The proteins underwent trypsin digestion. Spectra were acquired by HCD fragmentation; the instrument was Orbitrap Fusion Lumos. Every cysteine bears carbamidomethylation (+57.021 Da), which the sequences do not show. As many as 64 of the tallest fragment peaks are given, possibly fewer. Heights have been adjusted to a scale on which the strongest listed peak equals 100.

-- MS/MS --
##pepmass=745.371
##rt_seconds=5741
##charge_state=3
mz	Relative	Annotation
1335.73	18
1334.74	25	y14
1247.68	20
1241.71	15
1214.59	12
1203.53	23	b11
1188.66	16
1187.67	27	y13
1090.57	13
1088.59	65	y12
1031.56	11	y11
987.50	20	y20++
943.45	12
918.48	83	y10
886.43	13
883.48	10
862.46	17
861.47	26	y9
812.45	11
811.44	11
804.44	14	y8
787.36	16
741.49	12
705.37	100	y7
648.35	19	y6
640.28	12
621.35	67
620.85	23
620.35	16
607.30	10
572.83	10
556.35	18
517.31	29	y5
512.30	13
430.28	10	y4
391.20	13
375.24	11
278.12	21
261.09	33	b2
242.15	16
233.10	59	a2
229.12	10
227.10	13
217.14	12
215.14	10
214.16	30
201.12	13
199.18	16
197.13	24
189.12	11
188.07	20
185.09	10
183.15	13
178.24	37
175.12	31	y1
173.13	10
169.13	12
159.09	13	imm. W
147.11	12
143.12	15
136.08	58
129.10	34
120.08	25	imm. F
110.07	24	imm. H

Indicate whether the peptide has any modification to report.
No, nothing to report.

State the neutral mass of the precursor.
Applying (m/z − 1.00728) × 3 yields 2233.091 Da.

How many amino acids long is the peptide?
Its length is 22 residues.

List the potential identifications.
METGGWTHFVGIGGVGMSALAR 90%

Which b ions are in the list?
b2 and b11.

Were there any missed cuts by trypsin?
Missed cleavages: none.